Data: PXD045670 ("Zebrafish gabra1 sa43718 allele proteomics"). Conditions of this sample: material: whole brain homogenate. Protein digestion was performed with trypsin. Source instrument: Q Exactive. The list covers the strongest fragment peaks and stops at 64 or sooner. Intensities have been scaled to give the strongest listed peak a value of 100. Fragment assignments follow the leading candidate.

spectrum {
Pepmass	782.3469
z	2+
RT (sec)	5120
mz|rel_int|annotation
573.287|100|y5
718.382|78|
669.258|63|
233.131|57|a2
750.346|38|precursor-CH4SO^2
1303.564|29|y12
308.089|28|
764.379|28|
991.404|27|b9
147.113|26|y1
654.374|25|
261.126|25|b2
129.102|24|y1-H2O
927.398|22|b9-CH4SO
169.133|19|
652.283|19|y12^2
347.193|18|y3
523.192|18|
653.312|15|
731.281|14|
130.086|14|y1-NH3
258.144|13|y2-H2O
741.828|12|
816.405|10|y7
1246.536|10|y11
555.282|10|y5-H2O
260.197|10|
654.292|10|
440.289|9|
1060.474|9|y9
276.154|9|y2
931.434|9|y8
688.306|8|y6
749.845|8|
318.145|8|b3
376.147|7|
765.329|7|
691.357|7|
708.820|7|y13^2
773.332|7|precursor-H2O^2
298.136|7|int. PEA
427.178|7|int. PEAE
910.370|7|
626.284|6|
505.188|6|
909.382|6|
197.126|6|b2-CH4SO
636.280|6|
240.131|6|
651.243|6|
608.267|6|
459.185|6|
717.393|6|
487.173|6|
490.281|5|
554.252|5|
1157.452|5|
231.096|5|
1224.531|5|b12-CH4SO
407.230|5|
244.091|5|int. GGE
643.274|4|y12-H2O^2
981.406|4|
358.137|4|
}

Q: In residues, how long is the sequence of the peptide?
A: A total of 14 residues.

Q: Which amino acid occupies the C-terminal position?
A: It is lysine (K).

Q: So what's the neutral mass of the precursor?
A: Result 1562.679 Da; calc: (m/z − 1.00728) × 2.

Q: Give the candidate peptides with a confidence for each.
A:
1) M[Oxidation]LGGEEDKDPEAEK (0.99)

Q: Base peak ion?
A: For m/z 573.287, the assignment is y5: the last 5 residues (PEAEK), charge 1+.

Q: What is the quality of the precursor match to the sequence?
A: The theoretical m/z is 782.3458, which gives an error of +1.4 ppm.

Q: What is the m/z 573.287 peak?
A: The peak at m/z 573.287 belongs to y5, i.e. the last 5 residues (PEAEK), charge 1+.

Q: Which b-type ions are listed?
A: b2, b3 and b9.